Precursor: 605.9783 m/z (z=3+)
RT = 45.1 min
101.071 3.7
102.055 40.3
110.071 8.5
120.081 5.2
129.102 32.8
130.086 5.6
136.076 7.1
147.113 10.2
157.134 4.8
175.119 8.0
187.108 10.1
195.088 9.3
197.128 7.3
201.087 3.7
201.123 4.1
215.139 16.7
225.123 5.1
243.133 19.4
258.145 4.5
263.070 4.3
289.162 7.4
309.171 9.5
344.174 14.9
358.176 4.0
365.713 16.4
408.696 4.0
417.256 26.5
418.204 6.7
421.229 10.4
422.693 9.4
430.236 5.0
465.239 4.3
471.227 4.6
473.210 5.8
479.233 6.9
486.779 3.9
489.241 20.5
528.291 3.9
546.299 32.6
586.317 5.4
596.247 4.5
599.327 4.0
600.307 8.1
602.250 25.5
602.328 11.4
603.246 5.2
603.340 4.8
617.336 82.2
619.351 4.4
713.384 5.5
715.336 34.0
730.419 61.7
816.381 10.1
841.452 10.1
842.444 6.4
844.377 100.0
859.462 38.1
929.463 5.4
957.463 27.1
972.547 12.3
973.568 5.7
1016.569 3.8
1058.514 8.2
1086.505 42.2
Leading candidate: SNRDELELELAENRK [high]
Mods: none
Chemical formula: C74H126N24O29
Cleavages seen: 10 of 14
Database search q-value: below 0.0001
Protein's organism: Homo sapiens
What each peak is: 102.055 (imm(E)), 129.102 (y1-H2O), 130.086 (y1-NH3), 147.113 (y1), 201.087 (internal AE), 215.139 (internal EL-CO), 225.123 (internal EL-H2O), 243.133 (internal EL), 309.171 (y5^2), 358.176 (b6^2), 365.713 (y6^2), 417.256 (y3), 421.229 (y7-H2O^2), 422.693 (b7^2), 430.236 (y7^2), 471.227 (internal AENR), 473.210 (b4), 479.233 (b8^2), 486.779 (y8^2), 528.291 (y4-H2O), 546.299 (y4), 599.327 (y5-H2O), 602.250 (b5), 617.336 (y5), 715.336 (b6), 730.419 (y6), 816.381 (a7), 841.452 (y7-H2O), 844.377 (b7), 859.462 (y7), 929.463 (a8), 957.463 (b8), 972.547 (y8), 1058.514 (a9), 1086.505 (b9)

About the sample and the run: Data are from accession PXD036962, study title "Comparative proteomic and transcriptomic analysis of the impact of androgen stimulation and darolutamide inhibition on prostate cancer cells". Sample origin: Homo sapiens. Sample details: strain: VCaP; material: prostate cancer cell line. Proteolysis: trypsin. The fragmentation method was HCD, and the measurements were made on Q Exactive Plus.